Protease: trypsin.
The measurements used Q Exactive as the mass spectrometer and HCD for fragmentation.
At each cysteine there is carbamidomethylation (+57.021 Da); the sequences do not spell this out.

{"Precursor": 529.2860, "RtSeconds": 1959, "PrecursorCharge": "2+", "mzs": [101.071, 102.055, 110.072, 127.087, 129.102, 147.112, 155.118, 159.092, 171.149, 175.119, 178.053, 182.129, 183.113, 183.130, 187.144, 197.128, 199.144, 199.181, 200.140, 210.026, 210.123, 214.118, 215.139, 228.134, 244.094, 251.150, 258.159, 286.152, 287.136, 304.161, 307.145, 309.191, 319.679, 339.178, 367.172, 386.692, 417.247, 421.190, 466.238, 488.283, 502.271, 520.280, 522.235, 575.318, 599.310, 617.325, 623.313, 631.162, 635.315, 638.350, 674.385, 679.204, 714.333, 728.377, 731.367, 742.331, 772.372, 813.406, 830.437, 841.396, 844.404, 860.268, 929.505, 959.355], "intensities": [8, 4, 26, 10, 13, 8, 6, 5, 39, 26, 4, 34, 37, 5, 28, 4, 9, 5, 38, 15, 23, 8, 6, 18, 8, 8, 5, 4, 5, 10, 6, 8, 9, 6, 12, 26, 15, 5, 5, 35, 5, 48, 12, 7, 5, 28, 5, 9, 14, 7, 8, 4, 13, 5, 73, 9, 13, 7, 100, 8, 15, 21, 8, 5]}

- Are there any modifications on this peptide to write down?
  None to report.

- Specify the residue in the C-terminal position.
  Arginine (R).

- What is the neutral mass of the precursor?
  Neutral mass = 2 × (m/z − 1.00728) = 1056.557 Da.

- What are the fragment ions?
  [(175.119, "y1+ +R"), (304.161, "y2+ +E"), (417.247, "y3+ +I"), (488.283, "y4+ +A"), (617.325, "y5+ +E"), (731.367, "y6+ +N"), (830.437, "y7+ +V"), (929.505, "y8+ +V"), (228.134, "b2+ +QV"), (286.152, "y2-H2O+"), (287.136, "y2-NH3+"), (599.310, "y5-H2O+"), (813.406, "y7-NH3+"), (210.123, "b2-H2O+"), (309.191, "b3-H2O+"), (623.313, "b6-H2O+"), (101.071, "a1+"), (200.140, "a2+"), (520.280, "p-H2O++"), (171.149, "int(VV-CO)"), (199.144, "int(VV)"), (214.118, "int(VN)"), (244.094, "int(NE)"), (102.055, "imm. E")]

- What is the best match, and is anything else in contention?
  QVVNEAIER 99%

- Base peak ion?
  At m/z 830.437 the ion is y7+, which denotes the last 7 residues (VNEAIER), charge 1+.